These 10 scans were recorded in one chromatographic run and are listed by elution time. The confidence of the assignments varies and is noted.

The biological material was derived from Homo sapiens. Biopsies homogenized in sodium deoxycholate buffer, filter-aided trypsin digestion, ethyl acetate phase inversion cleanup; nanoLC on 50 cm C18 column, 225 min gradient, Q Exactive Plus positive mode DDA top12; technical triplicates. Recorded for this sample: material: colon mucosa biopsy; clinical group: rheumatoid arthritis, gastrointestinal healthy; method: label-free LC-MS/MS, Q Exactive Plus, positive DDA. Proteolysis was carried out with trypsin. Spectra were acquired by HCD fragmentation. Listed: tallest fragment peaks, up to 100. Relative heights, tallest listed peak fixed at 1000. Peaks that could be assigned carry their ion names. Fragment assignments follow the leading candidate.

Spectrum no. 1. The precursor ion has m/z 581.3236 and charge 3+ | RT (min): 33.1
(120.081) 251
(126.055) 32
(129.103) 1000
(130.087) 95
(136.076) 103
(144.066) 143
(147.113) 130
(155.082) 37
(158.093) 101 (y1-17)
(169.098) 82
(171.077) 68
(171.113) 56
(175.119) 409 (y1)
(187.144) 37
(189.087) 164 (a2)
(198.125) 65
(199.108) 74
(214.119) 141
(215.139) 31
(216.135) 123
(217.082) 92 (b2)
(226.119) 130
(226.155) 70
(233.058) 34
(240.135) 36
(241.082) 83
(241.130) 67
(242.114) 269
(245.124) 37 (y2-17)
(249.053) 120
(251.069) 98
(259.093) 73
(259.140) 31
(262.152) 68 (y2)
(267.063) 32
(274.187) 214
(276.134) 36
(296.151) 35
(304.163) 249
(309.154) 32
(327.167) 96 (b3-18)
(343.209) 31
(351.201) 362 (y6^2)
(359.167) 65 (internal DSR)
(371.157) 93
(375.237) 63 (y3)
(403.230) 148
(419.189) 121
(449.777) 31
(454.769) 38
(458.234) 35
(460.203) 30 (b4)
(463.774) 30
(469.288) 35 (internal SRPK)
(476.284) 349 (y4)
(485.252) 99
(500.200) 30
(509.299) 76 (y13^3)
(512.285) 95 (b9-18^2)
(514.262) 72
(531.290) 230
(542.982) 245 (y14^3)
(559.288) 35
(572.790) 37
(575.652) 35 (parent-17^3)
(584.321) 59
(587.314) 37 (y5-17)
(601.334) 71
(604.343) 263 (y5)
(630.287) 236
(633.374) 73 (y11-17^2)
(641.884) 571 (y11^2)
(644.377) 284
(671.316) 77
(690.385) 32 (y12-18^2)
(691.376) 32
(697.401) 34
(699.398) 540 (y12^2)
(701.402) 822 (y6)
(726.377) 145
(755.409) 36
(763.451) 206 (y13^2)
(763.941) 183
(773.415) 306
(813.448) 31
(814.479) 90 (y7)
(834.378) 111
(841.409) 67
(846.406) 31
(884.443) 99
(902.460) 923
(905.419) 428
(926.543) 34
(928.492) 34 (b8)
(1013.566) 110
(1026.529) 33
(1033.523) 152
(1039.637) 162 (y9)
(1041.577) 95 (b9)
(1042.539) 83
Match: DTKDSRPKLPQTLSR (99%)

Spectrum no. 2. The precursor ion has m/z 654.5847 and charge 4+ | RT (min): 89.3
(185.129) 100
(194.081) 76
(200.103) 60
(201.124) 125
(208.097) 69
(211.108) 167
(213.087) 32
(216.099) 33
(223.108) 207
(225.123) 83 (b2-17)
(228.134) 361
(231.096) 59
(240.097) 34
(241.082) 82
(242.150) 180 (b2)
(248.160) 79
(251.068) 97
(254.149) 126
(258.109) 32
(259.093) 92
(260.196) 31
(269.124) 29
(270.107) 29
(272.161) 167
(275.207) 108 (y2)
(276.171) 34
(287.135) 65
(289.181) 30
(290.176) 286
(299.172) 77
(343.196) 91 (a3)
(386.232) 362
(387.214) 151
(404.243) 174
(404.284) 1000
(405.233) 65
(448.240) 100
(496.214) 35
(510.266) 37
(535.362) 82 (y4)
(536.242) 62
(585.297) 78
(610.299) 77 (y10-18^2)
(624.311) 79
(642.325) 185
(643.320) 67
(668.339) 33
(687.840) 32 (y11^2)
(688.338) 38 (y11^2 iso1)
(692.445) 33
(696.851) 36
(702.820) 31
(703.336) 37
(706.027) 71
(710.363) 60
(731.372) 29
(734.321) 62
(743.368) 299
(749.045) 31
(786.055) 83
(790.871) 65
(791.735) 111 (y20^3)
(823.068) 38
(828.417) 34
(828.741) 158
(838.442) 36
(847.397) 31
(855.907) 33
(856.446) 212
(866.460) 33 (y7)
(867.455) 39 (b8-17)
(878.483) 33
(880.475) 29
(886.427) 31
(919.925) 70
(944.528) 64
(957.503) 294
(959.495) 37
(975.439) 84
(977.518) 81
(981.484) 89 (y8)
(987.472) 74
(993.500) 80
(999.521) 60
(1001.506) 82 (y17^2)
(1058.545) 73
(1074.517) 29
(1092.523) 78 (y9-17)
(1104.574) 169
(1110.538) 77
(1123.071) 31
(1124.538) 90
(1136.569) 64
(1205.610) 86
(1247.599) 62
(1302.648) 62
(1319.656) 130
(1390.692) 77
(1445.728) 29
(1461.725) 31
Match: IQEELSALRAEHQQDSEDLFKK as its M+1 isotope (85%)

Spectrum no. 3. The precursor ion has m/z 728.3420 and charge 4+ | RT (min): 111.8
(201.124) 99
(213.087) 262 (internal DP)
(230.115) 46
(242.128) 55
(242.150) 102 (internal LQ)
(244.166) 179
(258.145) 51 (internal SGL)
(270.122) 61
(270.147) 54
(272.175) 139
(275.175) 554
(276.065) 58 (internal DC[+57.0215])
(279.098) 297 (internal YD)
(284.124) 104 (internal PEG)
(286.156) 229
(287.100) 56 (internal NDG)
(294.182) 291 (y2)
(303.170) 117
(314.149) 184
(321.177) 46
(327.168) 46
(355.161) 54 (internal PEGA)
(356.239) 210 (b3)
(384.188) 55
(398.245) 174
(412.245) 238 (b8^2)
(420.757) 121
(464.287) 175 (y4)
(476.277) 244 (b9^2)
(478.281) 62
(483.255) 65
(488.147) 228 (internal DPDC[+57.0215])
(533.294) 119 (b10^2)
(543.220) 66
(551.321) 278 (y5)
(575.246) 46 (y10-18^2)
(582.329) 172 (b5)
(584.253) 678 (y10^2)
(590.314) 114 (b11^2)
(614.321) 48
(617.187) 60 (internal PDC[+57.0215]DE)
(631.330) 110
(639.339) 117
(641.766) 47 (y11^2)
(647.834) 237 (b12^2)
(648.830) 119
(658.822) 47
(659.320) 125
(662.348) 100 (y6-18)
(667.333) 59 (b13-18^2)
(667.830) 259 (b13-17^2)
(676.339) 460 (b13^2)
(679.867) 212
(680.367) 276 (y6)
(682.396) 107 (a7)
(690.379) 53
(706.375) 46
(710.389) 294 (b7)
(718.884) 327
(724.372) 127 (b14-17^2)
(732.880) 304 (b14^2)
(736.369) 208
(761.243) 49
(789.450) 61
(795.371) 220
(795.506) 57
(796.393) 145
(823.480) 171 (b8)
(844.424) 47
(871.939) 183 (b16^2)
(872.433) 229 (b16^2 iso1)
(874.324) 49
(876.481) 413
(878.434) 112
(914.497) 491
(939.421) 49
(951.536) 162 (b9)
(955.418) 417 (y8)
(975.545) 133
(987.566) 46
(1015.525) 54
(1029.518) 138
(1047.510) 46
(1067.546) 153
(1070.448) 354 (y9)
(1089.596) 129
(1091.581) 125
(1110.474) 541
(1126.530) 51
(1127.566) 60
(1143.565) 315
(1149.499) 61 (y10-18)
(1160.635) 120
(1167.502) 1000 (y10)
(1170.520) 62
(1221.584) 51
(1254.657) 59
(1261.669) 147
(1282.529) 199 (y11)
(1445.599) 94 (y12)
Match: RAKPEGALQNNDGLYDPDC[+57.0215]DESGLFK as its M+1 isotope (90%)

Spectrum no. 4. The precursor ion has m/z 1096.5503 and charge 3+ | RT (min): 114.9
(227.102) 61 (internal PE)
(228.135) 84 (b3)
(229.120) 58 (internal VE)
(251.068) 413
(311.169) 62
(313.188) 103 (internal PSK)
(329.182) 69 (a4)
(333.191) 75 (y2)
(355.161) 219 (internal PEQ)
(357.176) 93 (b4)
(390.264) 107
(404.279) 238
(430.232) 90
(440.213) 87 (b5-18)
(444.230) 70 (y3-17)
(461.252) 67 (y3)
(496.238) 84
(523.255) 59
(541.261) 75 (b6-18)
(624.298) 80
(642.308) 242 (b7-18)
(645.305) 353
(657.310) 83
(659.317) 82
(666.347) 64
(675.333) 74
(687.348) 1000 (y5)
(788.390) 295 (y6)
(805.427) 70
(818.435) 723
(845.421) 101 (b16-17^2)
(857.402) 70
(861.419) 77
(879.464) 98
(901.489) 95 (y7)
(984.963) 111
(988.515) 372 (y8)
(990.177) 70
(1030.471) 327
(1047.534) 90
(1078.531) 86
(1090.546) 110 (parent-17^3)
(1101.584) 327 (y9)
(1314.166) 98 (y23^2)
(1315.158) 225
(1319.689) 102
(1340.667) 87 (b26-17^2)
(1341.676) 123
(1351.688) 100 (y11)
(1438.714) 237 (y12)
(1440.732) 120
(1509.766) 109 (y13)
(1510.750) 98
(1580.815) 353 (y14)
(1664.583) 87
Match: AGVETTTPSKQSNNKYAASSYLSLTPEQWK as its M+1 isotope (90%)

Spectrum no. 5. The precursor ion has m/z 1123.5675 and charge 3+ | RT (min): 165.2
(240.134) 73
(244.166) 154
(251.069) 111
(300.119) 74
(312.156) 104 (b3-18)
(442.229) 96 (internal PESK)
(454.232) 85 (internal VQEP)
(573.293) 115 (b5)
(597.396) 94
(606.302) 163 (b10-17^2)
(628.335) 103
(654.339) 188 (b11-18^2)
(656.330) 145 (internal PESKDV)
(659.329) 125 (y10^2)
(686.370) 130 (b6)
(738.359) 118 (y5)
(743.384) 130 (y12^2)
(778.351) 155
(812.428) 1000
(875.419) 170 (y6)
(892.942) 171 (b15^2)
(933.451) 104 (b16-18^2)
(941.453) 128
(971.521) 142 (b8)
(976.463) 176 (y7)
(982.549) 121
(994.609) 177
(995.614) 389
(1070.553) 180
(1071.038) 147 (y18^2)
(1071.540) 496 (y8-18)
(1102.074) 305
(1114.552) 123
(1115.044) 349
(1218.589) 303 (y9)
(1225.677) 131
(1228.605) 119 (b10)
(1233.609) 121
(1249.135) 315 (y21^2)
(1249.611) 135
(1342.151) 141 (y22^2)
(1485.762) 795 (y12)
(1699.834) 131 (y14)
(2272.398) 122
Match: VTEKDIWVQEPESKDVPAVEITHTFWER (90%)

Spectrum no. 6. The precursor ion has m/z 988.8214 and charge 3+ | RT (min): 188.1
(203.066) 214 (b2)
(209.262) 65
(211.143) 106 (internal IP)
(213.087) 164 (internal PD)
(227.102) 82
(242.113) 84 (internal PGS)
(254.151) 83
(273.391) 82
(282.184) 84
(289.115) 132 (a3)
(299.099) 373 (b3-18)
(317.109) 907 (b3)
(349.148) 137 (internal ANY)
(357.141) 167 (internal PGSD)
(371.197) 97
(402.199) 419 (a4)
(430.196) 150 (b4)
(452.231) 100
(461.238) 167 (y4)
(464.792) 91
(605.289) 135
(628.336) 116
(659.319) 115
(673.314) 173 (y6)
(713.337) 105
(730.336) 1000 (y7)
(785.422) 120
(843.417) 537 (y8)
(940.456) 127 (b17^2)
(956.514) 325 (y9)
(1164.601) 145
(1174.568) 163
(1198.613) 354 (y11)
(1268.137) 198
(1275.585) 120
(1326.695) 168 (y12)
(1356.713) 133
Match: DSNIPGSDYINANYIKNQLLGPDENAK as its M+1 isotope (80%)

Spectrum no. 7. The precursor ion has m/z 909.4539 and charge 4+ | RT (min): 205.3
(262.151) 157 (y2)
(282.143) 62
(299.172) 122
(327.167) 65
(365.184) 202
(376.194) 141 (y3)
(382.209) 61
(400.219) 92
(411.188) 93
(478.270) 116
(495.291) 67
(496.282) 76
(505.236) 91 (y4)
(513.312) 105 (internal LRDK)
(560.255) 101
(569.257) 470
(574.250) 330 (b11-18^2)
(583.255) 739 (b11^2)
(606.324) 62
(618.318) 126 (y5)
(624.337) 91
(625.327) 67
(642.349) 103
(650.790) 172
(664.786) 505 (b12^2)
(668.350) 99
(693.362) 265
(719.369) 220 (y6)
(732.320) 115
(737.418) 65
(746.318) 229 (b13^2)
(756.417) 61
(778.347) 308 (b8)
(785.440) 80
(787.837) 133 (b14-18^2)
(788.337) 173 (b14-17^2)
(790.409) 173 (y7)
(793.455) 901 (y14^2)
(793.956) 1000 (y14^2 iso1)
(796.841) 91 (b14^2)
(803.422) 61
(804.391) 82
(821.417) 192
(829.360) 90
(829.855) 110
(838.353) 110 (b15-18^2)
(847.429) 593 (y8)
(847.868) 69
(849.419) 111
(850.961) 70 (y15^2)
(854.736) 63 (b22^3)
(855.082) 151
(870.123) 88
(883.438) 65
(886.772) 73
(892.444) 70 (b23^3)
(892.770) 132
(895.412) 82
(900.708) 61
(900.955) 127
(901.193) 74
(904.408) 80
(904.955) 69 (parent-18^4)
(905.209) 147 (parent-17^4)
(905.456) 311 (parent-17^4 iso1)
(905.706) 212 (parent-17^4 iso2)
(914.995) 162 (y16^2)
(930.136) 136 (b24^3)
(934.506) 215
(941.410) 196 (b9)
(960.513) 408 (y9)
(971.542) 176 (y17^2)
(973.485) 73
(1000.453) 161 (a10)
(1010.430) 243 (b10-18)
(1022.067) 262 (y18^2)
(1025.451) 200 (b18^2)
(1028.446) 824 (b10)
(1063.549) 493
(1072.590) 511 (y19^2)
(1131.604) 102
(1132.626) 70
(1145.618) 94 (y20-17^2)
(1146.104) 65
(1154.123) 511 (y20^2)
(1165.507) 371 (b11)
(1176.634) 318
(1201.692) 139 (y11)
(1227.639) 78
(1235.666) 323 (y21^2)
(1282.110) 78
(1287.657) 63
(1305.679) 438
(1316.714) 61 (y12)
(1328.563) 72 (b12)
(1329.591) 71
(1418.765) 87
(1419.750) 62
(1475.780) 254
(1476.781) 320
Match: [-17.0265]-QGPGPSRDYSHYYTTIQDLRDKILGATIENSR (99%)

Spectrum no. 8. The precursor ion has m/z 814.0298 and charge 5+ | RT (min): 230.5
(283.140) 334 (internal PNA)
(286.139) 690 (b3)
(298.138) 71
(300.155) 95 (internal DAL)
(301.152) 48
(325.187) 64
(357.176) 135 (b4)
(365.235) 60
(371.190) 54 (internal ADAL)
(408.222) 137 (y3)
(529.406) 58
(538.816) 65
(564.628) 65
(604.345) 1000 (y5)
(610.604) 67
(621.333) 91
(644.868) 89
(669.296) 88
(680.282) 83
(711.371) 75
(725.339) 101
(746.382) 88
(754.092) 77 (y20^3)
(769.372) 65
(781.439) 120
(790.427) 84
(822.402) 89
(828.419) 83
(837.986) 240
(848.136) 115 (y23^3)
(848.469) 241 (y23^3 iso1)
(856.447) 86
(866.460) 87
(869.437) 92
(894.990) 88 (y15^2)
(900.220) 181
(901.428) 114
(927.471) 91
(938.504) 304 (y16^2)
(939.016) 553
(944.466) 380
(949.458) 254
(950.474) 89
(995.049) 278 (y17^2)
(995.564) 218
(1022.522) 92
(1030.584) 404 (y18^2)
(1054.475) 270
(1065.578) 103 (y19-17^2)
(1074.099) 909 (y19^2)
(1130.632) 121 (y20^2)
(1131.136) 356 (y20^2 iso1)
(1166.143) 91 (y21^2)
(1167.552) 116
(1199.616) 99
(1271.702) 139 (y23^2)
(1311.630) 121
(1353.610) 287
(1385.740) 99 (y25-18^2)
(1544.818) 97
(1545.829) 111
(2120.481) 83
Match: VADALTNAVAHVDDMPNALSALSDLHAHKLRVDPVNFK as its M+1 isotope (75%); or VADALTN[+0.9840]AVAHVDDMPNALSALSDLHAHKLRVDPVNFK (10%)
The extra dalton could be deamidation or an isotope peak.

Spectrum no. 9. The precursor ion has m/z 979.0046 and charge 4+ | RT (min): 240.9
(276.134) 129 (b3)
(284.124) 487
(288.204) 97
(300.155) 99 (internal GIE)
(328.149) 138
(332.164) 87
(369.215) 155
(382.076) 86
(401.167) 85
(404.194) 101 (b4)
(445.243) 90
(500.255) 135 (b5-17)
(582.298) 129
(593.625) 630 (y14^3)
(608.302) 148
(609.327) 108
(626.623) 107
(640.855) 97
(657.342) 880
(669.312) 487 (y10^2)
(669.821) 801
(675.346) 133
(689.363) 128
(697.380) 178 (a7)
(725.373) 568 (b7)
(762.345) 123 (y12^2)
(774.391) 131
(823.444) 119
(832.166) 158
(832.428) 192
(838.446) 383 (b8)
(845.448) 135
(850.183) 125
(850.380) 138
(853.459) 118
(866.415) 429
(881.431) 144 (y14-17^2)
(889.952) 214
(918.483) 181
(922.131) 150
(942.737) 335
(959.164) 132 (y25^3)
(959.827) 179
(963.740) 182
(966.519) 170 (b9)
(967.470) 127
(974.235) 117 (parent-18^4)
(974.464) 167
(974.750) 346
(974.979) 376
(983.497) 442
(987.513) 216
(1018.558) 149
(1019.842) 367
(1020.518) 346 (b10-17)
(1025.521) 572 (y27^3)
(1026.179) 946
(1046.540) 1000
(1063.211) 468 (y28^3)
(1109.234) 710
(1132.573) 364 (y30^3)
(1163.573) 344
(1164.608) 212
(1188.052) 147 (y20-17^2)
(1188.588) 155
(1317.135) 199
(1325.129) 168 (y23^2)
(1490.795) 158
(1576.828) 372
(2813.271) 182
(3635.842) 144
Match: FGAQLAHIQALISGIEAQLGDVRADSERQNQEYQR as its M+1 isotope (90%)

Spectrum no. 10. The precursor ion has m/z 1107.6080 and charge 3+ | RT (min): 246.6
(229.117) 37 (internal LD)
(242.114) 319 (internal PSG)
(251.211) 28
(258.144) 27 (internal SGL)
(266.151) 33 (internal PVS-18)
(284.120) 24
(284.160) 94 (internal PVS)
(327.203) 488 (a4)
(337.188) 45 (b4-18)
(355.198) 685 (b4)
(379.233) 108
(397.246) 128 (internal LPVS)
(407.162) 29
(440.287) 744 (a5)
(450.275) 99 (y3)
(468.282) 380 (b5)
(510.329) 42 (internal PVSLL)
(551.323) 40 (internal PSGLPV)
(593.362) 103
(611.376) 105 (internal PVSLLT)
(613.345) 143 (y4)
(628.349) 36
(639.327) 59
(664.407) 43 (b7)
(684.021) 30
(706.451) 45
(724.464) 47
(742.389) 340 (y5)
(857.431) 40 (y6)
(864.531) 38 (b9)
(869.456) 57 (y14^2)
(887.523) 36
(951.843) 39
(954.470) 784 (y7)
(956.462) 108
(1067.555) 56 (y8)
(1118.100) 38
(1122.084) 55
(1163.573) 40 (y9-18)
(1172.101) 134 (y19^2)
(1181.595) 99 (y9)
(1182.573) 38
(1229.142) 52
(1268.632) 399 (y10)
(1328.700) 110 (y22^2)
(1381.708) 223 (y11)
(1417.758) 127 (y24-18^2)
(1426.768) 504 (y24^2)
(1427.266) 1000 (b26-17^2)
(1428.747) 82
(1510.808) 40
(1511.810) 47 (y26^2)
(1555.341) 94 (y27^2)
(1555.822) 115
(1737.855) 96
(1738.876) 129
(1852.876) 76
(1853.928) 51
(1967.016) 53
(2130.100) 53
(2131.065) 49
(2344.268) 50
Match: LPSGLPVSLLTLYLDNNKISNIPDEYFKR as its M+1 isotope (90%)